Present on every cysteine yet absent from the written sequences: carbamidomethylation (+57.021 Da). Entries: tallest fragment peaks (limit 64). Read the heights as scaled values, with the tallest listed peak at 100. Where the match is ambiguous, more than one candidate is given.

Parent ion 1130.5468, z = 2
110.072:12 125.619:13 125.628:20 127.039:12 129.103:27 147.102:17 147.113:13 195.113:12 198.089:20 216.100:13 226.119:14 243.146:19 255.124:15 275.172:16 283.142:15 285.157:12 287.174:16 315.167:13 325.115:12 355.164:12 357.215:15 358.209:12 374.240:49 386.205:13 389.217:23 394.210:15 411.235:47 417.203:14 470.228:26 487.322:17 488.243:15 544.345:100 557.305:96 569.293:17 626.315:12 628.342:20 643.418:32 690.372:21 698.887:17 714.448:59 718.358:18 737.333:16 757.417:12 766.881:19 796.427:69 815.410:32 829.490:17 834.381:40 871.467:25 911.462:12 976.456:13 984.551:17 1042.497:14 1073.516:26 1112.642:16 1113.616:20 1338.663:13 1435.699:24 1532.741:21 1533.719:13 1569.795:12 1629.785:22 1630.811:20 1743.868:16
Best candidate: GSAVAMGGPPPPQAMDPAAPANKQ
ID confidence: high
Mods: none
Molecular formula: C96H154N28O31S2
Theoretical neutral mass: 2259.0776 Da
Explained intensity: 41%
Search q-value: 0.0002
Precursor neutral mass: 2259.079 Da
Ions assigned:
m/z 198.089: b3-H2O
m/z 216.100: b3
m/z 275.172: y2
m/z 283.142: int. PAN
m/z 287.174: a4
m/z 315.167: b4
m/z 355.164: int. DPAA
m/z 358.209: a5
m/z 386.205: b5
m/z 389.217: y3
m/z 394.210: int. PPQA
m/z 411.235: int. PANK
m/z 557.305: y5
m/z 628.342: y6
m/z 718.358: y14++
m/z 766.881: y15++
m/z 796.427: y8
m/z 815.410: y16++
m/z 911.462: y9
m/z 1042.497: y10
m/z 1338.663: y13
m/z 1435.699: y14
m/z 1532.741: y15
m/z 1629.785: y16
m/z 1743.868: y18

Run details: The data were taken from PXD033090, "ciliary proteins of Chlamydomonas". Taxon: Chlamydomonas reinhardtii. The study asks how different transition zone proteins control the protein composition of cilia in Chlamydomonas reinhardtii. Cilia were isolated from wild type and three transition zone mutants (tctn1, cep290, nphp4) and profiled by label-free proteomics. Sample details: strain: 21gr (CC-1690, mt+); genotype: wild type; material: cilia. Protein cleavage by trypsin. Which instrument and fragmentation? Q Exactive HF and HCD.